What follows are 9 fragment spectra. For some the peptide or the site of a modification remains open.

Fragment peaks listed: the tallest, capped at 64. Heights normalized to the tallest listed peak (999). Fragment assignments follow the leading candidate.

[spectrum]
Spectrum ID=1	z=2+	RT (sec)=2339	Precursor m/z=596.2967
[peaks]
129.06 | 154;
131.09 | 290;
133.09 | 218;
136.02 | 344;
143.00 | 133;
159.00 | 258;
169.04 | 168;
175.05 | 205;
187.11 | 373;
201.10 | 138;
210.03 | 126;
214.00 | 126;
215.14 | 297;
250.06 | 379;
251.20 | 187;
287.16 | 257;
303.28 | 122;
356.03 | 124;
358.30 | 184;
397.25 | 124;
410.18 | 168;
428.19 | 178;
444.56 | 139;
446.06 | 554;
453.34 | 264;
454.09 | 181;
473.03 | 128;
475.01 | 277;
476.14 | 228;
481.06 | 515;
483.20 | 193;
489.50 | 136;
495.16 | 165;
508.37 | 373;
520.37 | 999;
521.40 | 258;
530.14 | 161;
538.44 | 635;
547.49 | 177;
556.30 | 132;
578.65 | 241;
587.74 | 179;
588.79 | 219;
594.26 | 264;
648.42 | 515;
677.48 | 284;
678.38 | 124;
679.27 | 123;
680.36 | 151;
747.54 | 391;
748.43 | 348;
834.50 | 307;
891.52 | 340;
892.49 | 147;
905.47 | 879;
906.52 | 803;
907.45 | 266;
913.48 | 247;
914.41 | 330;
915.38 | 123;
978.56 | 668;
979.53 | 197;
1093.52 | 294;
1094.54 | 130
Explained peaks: 129.06 = y1-H2O | 131.09 = a2 | 159.00 = b2 | 287.16 = b3 | 453.34 = y7²⁺ | 481.06 = y3 | 594.26 = y4 | 905.47 = y7
Top hit: SAQPTLIC[Propionamide]C[Carbamidomethyl]K (confidence 30%); alternatively something unlisted (confidence 70%)

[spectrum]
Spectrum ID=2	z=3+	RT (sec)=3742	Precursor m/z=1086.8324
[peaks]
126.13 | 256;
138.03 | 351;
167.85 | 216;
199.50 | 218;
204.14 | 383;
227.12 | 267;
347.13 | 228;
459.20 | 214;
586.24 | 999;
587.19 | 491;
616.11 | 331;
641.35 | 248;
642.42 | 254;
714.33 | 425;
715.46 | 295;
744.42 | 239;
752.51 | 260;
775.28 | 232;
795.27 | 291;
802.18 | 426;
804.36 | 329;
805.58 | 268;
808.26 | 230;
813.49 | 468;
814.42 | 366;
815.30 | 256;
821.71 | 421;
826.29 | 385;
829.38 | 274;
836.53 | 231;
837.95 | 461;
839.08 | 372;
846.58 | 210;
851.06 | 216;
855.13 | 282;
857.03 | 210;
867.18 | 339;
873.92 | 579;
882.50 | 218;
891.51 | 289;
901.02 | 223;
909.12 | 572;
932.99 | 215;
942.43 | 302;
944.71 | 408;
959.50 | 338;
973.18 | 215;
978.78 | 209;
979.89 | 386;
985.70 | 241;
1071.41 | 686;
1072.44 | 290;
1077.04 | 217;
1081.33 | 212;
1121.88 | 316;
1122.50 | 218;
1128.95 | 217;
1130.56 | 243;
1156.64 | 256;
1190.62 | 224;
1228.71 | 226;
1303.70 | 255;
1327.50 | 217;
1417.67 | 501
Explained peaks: 347.13 = y3 | 586.24 = y6 | 587.19 = y6 iso1 | 714.33 = y7 | 802.18 = b15²⁺ | 813.49 = y8 | 837.95 = b16²⁺ | 909.12 = b18²⁺ | 942.43 = y9 | 944.71 = b19²⁺ | 979.89 = b20²⁺ | 1071.41 = y10 | 1072.44 = y10 iso1 | 1327.50 = b26-H2O²⁺
Top hit: DDSPEAHSGQSSYEIAAAAAEVEEVQPAAATR picked at isotope +1 (confidence 90%)
Calculated monoisotopic mass: 3256.4756 Da | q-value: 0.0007 | Order not fixed by the main ion series: D1-I15, E21-V22, P27-A29, A30-R32

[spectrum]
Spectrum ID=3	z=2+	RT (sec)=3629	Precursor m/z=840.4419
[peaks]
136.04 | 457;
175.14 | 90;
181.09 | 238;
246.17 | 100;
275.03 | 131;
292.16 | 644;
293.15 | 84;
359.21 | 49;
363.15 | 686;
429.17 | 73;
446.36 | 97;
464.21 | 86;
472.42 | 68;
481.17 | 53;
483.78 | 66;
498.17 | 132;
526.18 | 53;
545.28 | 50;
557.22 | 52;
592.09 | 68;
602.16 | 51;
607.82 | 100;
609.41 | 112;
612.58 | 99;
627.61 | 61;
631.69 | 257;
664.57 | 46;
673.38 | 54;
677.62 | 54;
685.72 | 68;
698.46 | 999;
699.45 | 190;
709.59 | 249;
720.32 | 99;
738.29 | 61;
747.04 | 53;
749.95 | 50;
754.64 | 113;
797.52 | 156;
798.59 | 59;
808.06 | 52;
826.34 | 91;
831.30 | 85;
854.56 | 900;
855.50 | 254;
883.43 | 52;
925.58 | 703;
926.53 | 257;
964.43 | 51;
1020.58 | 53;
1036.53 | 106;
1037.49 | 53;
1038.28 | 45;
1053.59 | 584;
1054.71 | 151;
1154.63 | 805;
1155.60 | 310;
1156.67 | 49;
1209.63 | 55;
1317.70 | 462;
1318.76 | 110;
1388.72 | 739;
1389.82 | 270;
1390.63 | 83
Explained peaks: 175.14 = y1 | 246.17 = y2 | 275.03 = b2-NH3 | 292.16 = b2 | 359.21 = y3 | 363.15 = b3 | 472.42 = y4 | 498.17 = a4 | 526.18 = b4 | 698.46 = y6 | 699.45 = y6 iso1 | 797.52 = y7 | 798.59 = y7 iso1 | 831.30 = precursor-H2O²⁺ | 854.56 = y8 | 855.50 = y8 iso1 | 925.58 = y9 | 926.53 = y9 iso1 | 964.43 = b9-NH3 | 1036.53 = y10-H2O
Top hit: YQAYVEAGVPELLAR picked at isotope +1 (confidence 99%)
Calculated monoisotopic mass: 1677.8726 Da | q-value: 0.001 | Order not fixed by the main ion series: Y1-Q2, V5-E6, P10-E11

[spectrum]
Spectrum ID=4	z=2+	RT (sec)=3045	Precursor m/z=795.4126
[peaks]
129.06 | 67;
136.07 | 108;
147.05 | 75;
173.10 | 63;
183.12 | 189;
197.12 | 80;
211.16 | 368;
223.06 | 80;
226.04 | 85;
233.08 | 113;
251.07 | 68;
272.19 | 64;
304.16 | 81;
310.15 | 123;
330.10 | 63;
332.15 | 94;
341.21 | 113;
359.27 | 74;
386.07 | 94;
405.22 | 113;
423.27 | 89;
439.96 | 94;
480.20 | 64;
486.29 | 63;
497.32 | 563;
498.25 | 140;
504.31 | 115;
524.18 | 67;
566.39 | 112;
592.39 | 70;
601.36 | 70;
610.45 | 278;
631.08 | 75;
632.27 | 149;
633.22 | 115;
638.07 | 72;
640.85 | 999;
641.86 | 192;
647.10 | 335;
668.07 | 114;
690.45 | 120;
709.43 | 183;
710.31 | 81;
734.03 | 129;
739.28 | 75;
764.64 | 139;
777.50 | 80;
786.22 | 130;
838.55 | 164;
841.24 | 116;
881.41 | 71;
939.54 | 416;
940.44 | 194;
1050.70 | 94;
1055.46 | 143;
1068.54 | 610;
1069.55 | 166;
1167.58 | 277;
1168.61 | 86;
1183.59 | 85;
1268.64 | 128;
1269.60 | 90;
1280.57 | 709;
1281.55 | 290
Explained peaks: no ion series assigned
Top hit: not identified

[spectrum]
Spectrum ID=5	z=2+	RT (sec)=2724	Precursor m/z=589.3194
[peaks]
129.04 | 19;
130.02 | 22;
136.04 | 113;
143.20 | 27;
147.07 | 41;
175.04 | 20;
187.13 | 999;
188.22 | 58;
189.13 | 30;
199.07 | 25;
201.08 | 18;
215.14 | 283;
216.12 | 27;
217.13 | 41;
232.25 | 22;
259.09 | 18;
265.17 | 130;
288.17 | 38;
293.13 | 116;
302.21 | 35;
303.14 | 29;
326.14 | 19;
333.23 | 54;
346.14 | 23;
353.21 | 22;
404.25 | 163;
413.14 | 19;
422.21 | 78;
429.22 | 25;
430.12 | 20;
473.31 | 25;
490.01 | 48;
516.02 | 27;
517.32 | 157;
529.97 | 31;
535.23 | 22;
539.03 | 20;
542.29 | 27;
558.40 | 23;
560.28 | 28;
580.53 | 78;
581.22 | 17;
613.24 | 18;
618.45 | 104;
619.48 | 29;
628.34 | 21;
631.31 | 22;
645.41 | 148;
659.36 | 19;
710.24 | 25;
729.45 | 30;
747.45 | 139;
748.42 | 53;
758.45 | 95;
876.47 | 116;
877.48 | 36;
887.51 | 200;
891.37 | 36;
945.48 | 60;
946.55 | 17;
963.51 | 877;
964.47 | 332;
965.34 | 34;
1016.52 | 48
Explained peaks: no ion series assigned
Top hit: no reliable match

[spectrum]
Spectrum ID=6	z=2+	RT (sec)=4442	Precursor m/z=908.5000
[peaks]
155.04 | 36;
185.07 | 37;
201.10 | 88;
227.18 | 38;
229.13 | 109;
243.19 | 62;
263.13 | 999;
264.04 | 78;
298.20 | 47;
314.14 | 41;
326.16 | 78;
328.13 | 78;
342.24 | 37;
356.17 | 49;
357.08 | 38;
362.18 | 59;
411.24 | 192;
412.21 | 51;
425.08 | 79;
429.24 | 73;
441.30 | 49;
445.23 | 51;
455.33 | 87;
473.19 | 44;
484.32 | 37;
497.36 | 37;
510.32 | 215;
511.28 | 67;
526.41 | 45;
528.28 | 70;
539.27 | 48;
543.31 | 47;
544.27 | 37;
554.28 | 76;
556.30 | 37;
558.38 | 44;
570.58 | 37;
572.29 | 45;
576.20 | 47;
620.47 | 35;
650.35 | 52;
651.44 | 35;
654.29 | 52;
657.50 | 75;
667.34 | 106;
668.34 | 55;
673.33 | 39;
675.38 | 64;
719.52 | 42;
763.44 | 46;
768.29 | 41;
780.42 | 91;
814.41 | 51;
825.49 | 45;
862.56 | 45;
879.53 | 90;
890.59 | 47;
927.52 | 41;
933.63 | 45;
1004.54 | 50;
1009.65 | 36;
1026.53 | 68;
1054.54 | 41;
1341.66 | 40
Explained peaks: 201.10 = a2 | 229.13 = b2 | 263.13 = y2 | 328.13 = b3 | 362.18 = y3 | 411.24 = b4-H2O | 429.24 = b4 | 510.32 = b5-H2O | 528.28 = b5 | 657.50 = b6-H2O | 675.38 = b6 | 1026.53 = y9-H2O | 1341.66 = b12
Top hit: DLVTVFPEVVNQIVPF (confidence 99%)
Calculated monoisotopic mass: 1814.9818 Da | Error: +2.0 ppm | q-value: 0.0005 | Order not fixed by the main ion series: D1-L2, P7-Q12, P15-F16

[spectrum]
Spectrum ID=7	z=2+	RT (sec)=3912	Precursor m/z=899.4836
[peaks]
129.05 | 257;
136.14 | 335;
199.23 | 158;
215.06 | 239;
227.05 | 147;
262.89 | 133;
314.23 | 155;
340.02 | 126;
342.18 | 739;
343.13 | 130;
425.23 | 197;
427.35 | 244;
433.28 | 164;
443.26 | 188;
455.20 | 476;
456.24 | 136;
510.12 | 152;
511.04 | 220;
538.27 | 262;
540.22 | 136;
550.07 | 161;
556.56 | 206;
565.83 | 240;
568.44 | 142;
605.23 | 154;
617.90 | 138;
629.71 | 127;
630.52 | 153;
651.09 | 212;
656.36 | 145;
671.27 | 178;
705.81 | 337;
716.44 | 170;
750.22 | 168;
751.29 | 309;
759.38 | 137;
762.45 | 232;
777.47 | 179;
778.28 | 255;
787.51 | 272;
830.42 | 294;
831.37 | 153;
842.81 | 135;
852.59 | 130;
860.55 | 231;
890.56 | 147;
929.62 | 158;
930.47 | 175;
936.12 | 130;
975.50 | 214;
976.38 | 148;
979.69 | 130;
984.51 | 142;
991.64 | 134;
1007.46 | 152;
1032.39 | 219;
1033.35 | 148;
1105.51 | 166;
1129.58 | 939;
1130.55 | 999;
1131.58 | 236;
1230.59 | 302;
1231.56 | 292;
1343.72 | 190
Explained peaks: 129.05 = y1-H2O | 199.23 = a2 | 227.05 = b2 | 314.23 = a3 | 342.18 = b3 | 427.35 = a4 | 455.20 = b4 | 456.24 = b4 iso1 | 568.44 = b5 | 860.55 = y8 | 890.56 = precursor-H2O²⁺ | 975.50 = y9 | 976.38 = y9 iso1 | 991.64 = b10-H2O | 1032.39 = y10 | 1033.35 = y10 iso1 | 1105.51 = b11-H2O | 1129.58 = y11 | 1230.59 = y12 | 1231.56 = y12 iso1 | 1343.72 = y13
Top hit: LIDLLTPGN[Deamidated]ANASEQLK (confidence 60%); alternatively LIDLLTPGNANASEQ[Deamidated]LK (confidence 25%); alternatively LIDLLTPGNAN[Deamidated]ASEQLK (confidence 5%)

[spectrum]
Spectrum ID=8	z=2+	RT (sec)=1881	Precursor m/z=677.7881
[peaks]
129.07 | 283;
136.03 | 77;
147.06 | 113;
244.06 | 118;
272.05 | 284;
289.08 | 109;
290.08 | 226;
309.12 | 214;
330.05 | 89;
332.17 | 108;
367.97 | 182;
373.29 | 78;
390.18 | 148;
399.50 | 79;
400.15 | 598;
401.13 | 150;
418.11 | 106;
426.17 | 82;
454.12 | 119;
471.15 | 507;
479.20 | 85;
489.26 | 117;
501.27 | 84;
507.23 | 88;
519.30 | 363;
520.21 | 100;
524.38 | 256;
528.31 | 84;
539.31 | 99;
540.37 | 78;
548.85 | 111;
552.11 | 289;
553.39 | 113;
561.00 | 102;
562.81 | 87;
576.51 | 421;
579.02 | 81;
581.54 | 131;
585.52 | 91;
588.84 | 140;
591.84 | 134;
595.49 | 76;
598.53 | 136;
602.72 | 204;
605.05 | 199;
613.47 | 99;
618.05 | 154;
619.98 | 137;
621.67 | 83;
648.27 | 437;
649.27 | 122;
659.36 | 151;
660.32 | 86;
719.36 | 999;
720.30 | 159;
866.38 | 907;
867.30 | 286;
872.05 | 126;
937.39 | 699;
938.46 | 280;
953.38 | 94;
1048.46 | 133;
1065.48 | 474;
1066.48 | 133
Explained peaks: 272.05 = b2-H2O | 290.08 = b2 | 373.29 = y4-NH3 | 390.18 = y4 | 400.15 = b3-H2O | 418.11 = b3 | 471.15 = b4-H2O | 489.26 = b4 | 501.27 = y5-H2O | 519.30 = y5 | 520.21 = y5 iso1 | 613.47 = y11²⁺ | 648.27 = y6 | 649.27 = y6 iso1 | 719.36 = y7 | 720.30 = y7 iso1 | 866.38 = y8 | 867.30 = y8 iso1 | 937.39 = y9 | 938.46 = y9 iso1 | 1048.46 = y10-NH3 | 1065.48 = y10 | 1066.48 = y10 iso1
Top hit: Q[Deamidated]C[Carbamidomethyl]QAFAEESGAR (confidence 95%)
Calculated monoisotopic mass: 1353.5619 Da | Error: -0.2 ppm | Order not fixed by the main ion series: S9-R12

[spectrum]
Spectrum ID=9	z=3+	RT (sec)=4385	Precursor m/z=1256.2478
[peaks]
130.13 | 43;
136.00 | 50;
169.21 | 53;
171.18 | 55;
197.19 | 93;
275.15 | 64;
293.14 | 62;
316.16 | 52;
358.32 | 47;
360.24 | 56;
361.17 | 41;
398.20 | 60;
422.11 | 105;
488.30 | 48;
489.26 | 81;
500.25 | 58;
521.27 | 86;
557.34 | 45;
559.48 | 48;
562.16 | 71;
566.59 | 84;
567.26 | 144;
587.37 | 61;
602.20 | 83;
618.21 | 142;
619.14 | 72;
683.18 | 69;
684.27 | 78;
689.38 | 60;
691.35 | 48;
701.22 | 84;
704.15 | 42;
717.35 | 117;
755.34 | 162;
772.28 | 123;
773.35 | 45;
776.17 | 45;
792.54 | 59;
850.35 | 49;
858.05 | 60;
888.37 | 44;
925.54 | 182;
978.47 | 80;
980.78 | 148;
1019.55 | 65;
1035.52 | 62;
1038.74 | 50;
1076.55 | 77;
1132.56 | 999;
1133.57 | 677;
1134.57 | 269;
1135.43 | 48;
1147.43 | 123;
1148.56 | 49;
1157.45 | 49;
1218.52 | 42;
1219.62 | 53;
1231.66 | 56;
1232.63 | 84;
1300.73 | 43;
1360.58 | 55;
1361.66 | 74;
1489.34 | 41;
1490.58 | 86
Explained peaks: no ion series assigned
Top hit: unidentified

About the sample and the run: Digestion protease: trypsin. Fragmentation: HCD; instrument: Orbitrap Fusion. Fragments were measured at unit resolution, so match them within 0.5 m/z.